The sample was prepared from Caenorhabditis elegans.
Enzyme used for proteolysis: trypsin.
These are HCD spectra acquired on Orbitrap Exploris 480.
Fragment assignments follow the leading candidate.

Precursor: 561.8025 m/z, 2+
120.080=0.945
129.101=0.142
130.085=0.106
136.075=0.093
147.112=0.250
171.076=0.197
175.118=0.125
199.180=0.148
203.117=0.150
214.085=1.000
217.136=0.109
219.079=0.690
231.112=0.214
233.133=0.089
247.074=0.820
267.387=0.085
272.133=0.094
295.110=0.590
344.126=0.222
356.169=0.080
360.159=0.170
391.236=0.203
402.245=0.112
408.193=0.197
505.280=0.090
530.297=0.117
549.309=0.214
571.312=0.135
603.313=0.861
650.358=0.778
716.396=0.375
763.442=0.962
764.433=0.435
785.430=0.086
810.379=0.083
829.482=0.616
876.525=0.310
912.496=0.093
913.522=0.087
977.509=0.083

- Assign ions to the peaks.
  175.118 [y1 +R], 402.245 [y3 +IN], 549.309 [y4 +F], 650.358 [y5 +T], 763.442 [y6 +L], 876.525 [y7 +I], 247.074 [b2 +DM], 360.159 [b3 +I], 272.133 [y2-NH3], 219.079 [a2], 120.080 [imm(F)]

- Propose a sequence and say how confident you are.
  DMILTFINR 0.99

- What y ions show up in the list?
  y1, y3, y4, y5, y6 and y7.

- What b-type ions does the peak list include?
  b2 and b3.